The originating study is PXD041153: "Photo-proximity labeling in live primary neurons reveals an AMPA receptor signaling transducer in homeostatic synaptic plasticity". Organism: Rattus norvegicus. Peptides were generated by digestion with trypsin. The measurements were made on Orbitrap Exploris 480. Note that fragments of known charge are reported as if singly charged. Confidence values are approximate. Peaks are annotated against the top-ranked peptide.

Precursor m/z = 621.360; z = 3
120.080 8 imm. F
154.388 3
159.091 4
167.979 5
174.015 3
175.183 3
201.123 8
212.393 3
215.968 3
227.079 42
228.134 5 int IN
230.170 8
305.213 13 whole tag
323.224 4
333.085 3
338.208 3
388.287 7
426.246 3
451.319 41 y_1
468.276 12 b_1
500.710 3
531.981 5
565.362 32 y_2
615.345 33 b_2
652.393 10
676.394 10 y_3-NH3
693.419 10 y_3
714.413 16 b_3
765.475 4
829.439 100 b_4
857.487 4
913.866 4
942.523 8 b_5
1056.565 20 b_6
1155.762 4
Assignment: [TMTpro]-YFVDINIQNK[TMTpro] (firm, 99%)
Intensity explained: 69% | Backbone bonds with an ion: 9 of 9 | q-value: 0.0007 | Neutral mass: 1861.058 Da